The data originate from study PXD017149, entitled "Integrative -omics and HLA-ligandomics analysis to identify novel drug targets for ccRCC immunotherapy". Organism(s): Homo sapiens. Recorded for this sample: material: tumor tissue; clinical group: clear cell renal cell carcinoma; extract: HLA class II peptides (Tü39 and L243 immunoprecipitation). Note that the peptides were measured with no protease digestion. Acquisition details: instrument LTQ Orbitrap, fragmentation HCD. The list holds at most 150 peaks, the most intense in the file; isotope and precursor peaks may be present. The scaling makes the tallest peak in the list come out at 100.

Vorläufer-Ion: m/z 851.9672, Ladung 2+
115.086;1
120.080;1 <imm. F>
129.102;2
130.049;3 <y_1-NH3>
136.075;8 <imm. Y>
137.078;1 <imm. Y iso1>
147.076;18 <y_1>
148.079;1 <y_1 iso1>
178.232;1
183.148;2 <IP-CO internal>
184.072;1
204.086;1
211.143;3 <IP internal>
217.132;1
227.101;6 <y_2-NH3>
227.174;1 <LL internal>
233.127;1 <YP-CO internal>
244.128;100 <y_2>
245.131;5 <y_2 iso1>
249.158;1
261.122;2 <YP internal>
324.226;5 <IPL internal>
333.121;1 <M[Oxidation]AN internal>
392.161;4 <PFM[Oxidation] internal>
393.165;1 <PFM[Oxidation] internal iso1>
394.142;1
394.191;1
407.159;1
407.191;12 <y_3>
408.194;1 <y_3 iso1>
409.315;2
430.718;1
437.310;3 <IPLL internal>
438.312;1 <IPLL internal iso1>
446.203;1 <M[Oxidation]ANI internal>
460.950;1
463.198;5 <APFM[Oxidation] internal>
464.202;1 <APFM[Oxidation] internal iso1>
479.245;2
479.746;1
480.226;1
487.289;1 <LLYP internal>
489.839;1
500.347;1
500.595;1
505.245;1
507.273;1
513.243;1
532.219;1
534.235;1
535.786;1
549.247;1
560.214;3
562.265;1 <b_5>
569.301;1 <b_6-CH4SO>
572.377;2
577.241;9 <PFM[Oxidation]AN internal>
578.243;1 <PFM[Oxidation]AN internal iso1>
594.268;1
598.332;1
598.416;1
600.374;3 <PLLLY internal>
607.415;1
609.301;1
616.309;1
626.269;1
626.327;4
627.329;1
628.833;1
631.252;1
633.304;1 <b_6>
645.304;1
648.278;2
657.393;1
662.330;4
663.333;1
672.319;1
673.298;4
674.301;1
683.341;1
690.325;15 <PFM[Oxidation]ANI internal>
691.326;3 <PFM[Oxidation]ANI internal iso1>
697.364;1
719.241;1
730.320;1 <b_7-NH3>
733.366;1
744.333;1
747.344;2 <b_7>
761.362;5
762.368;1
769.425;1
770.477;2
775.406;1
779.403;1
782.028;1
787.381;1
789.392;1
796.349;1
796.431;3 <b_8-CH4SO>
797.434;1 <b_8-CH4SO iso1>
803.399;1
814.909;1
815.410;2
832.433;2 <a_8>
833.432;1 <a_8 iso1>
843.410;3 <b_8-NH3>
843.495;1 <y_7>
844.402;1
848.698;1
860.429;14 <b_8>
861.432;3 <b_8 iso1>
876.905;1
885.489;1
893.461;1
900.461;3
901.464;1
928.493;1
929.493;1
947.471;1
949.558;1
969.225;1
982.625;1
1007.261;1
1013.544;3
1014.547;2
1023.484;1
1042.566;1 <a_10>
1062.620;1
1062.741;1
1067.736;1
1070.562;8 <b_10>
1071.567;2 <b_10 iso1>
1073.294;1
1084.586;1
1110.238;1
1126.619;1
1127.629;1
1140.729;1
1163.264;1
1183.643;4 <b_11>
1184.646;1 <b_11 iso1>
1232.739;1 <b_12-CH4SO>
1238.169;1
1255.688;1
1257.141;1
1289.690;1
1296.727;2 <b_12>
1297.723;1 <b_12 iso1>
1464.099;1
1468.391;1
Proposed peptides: {"VAPFM[Oxidation]ANIPLLLYPQ": 0.99}
PTMs: oxidation on M5 | Elemental formula: C82H127N17O20S | Precursor error: +2.0 ppm | Cleavages seen: 9 of 14 | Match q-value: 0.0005 | From protein: Prosaposin (PSAP, P07602) | Residues: 168-182 | Taxon: Homo sapiens | Measured neutral mass: 1701.920 Da | Order not fixed by the main ion series: V1-M5, P9-L10